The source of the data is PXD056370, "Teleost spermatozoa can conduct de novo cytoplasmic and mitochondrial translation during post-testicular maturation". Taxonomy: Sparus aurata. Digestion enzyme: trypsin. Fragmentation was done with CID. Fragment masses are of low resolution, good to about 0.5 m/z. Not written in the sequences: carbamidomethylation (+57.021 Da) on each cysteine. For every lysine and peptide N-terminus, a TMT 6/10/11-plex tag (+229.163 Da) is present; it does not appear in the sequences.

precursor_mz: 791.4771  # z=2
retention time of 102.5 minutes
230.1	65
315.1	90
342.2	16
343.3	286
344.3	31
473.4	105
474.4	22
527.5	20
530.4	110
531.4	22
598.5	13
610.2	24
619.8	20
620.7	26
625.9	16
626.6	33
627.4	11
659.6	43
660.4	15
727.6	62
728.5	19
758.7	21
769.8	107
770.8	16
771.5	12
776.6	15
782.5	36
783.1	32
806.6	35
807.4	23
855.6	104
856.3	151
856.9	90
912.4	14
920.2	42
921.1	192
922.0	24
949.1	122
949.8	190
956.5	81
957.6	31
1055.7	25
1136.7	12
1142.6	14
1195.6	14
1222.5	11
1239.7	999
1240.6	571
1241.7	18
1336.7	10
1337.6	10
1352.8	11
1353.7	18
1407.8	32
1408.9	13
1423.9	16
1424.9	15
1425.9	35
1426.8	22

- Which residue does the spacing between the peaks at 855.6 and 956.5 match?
  A residue mass of 101.0, that of threonine (T), matches the observed gap of 100.9.

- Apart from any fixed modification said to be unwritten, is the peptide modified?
  The answer is no.

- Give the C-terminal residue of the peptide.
  That is arginine (R).

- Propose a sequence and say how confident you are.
  LPSVTPAQITVAR 0.99

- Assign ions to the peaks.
  758.7	y7
855.6	y8 +P
956.5	y9 +T
1055.7	y10 +V
1239.7	y12 +PS
620.7	y12^2
343.3	b1 +L
626.6	b4 +PSV
727.6	b5 +T
1407.8	b12
806.6	b6-H2O
315.1	a1
782.5	parent-H2O^2
627.4	b4 isotope
728.5	b5 isotope
957.6	y9 isotope
1240.6	y12 isotope
1408.9	b12 isotope